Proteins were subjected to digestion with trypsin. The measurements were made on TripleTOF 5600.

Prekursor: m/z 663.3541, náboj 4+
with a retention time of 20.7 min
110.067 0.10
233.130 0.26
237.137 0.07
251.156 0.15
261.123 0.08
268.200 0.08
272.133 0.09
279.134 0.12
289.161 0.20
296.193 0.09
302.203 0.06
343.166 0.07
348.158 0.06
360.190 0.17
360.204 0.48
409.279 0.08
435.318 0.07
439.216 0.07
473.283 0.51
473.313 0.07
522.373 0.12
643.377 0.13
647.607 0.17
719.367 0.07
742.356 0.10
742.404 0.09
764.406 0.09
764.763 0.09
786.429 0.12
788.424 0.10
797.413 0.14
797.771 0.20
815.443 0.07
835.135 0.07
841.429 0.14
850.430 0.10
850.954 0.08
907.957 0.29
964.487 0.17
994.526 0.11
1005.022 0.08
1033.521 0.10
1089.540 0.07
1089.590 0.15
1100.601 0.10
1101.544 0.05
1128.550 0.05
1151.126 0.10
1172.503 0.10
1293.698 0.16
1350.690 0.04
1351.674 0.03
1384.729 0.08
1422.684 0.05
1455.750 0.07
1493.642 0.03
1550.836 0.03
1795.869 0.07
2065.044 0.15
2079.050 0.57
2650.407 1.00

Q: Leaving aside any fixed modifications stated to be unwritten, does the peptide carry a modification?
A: Yes, modified as follows: oxidation on M1.

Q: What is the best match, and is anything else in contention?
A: M[Oxidation]LVLLHLDESVQRPSTGDAVLAGGR (prob. 99%)

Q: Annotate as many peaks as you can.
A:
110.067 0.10 unassigned
233.130 0.26 a2
237.137 0.07 unassigned
251.156 0.15 unassigned
261.123 0.08 b2
268.200 0.08 unassigned
272.133 0.09 y3-17
279.134 0.12 unassigned
289.161 0.20 y3
296.193 0.09 unassigned
302.203 0.06 unassigned
343.166 0.07 y4-17
348.158 0.06 unassigned
360.190 0.17 b3
360.204 0.48 y4
409.279 0.08 b4-64
435.318 0.07 unassigned
439.216 0.07 unassigned
473.283 0.51 b4
473.313 0.07 unassigned
522.373 0.12 unassigned
643.377 0.13 y7
647.607 0.17 unassigned
719.367 0.07 unassigned
742.356 0.10 unassigned
742.404 0.09 y15^2
764.406 0.09 b21^3
764.763 0.09 unassigned
786.429 0.12 unassigned
788.424 0.10 unassigned
797.413 0.14 y9-18
797.771 0.20 unassigned
815.443 0.07 y9
835.135 0.07 y24^3
841.429 0.14 y17-18^2
850.430 0.10 y17^2
850.954 0.08 unassigned
907.957 0.29 y18^2
964.487 0.17 y19^2
994.526 0.11 unassigned
1005.022 0.08 unassigned
1033.521 0.10 unassigned
1089.540 0.07 unassigned
1089.590 0.15 unassigned
1100.601 0.10 unassigned
1101.544 0.05 unassigned
1128.550 0.05 unassigned
1151.126 0.10 unassigned
1172.503 0.10 unassigned
1293.698 0.16 unassigned
1350.690 0.04 unassigned
1351.674 0.03 unassigned
1384.729 0.08 y14
1422.684 0.05 unassigned
1455.750 0.07 unassigned
1493.642 0.03 unassigned
1550.836 0.03 b13
1795.869 0.07 unassigned
2065.044 0.15 y20
2079.050 0.57 b19
2650.407 1.00 p

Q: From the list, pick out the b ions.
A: b2, b3, b4, b13, b19 and b21.

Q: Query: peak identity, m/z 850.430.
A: The peak at m/z 850.430 is the ion y17^2, which here means the last 17 residues (ESVQRPSTGDAVLAGGR), charge 2+.

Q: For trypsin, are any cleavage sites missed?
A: No.

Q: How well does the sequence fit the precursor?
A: The calculated m/z is 663.3550, so the error is -1.3 ppm.